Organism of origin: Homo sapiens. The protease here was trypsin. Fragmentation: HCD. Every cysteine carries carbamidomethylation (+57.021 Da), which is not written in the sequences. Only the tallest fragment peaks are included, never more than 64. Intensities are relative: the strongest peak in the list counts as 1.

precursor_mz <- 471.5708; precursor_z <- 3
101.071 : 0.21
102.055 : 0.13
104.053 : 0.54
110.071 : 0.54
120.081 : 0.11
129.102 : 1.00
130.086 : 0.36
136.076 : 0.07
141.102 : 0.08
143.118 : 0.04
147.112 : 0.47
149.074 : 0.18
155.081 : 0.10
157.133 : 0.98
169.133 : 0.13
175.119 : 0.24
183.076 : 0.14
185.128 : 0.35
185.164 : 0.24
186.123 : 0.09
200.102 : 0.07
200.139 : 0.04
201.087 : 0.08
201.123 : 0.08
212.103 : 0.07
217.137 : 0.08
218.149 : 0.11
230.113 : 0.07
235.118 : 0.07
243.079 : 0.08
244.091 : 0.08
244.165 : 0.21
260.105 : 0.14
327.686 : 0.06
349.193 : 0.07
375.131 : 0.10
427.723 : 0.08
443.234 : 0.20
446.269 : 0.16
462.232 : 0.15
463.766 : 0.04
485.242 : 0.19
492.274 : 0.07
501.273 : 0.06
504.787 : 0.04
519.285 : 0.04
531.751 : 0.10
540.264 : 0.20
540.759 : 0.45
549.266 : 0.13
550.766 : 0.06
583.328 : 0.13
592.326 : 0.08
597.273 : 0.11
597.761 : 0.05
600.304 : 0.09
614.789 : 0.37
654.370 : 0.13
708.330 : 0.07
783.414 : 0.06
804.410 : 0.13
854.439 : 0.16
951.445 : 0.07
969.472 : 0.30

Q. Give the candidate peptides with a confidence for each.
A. ALMQDAEAHGNKK
Conf.: secure

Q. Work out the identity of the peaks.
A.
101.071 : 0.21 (imm. Q)
102.055 : 0.13 (imm. E)
104.053 : 0.54 (imm. M)
110.071 : 0.54 (imm. H)
120.081 : 0.11 (?)
129.102 : 1.00 (y1-H2O)
130.086 : 0.36 (y1-NH3)
136.076 : 0.07 (?)
141.102 : 0.08 (?)
143.118 : 0.04 (?)
147.112 : 0.47 (y1)
149.074 : 0.18 (?)
155.081 : 0.10 (?)
157.133 : 0.98 (a2)
169.133 : 0.13 (?)
175.119 : 0.24 (?)
183.076 : 0.14 (internal-AE-H2O)
185.128 : 0.35 (b2)
185.164 : 0.24 (?)
186.123 : 0.09 (?)
200.102 : 0.07 (?)
200.139 : 0.04 (?)
201.087 : 0.08 (internal-AE)
201.123 : 0.08 (?)
212.103 : 0.07 (?)
217.137 : 0.08 (?)
218.149 : 0.11 (?)
230.113 : 0.07 (?)
235.118 : 0.07 (?)
243.079 : 0.08 (?)
244.091 : 0.08 (internal-QD)
244.165 : 0.21 (?)
260.105 : 0.14 (internal-MQ)
327.686 : 0.06 (y6²⁺)
349.193 : 0.07 (?)
375.131 : 0.10 (internal-MQD)
427.723 : 0.08 (y8²⁺)
443.234 : 0.20 (?)
446.269 : 0.16 (y4)
462.232 : 0.15 (?)
463.766 : 0.04 (?)
485.242 : 0.19 (y9²⁺)
492.274 : 0.07 (?)
501.273 : 0.06 (?)
504.787 : 0.04 (?)
519.285 : 0.04 (?)
531.751 : 0.10 (?)
540.264 : 0.20 (y10-H2O²⁺)
540.759 : 0.45 (y10-NH3²⁺)
549.266 : 0.13 (y10²⁺)
550.766 : 0.06 (?)
583.328 : 0.13 (y5)
592.326 : 0.08 (?)
597.273 : 0.11 (?)
597.761 : 0.05 (?)
600.304 : 0.09 (?)
614.789 : 0.37 (y11²⁺)
654.370 : 0.13 (y6)
708.330 : 0.07 (?)
783.414 : 0.06 (y7)
804.410 : 0.13 (?)
854.439 : 0.16 (y8)
951.445 : 0.07 (?)
969.472 : 0.30 (y9)

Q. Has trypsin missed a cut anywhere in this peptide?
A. The enzyme failed to cut after K12, giving a count of 1.

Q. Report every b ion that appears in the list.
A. b2.